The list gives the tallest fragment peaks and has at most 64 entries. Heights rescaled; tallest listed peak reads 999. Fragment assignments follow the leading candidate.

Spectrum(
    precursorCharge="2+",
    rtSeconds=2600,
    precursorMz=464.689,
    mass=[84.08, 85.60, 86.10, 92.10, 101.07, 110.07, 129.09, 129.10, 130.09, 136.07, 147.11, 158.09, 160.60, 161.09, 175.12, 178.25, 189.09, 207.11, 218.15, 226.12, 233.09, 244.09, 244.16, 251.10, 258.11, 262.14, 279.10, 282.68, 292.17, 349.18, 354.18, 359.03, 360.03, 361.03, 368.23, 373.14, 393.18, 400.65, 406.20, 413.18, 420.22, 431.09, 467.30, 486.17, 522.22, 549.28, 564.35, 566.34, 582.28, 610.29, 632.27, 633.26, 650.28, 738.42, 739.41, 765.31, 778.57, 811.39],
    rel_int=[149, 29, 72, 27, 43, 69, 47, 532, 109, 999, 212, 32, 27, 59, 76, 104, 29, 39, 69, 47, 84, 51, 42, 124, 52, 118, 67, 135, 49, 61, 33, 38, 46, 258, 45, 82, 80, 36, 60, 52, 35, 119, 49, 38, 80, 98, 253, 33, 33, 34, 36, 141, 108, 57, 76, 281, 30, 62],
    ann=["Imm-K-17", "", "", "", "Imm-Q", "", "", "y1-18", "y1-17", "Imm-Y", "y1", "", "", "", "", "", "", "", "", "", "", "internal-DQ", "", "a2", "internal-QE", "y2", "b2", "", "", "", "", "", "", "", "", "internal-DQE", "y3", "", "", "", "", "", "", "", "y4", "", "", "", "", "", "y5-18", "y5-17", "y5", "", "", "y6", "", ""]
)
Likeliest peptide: YDQEMDK
Match probability: 0.99
Alternatives: -
Calculated mass: 927.3644 Da; Intensity explained: 56%; Order taken from the database: none

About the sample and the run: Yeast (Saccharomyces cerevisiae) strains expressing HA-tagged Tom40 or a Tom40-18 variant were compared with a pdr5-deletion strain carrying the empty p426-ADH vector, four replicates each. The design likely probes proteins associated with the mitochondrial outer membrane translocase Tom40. The digest was prepared with trypsin. The spectra were recorded with HCD fragmentation.